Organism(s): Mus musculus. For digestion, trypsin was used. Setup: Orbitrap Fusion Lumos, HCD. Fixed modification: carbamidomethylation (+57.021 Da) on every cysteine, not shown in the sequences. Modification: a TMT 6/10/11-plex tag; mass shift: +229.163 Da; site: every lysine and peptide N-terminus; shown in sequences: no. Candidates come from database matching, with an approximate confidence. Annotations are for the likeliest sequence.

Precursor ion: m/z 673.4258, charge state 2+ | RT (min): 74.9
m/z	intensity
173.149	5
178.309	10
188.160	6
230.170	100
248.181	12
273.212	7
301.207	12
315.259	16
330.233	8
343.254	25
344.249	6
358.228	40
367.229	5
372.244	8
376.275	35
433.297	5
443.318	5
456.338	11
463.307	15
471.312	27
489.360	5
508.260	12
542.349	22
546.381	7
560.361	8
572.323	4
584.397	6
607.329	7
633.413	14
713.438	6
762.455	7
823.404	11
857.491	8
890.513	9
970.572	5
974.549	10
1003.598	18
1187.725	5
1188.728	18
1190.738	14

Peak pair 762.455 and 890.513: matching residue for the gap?
Gap of 128.058 observed, consistent with residue mass 128.059 for glutamine (Q).

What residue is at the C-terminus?
Lysine (K)

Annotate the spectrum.
376.275 -> y1, 489.360 -> y2, 546.381 -> y3, 633.413 -> y4, 762.455 -> y5, 890.513 -> y6, 1003.598 -> y7, 343.254 -> b1, 456.338 -> b2, 584.397 -> b3, 713.438 -> b4, 857.491 -> b6, 970.572 -> b7, 315.259 -> a1, 230.170 -> tag ion

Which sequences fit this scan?
ILQESGLK
Confidence in the match: strong, 95%
Alternatives: none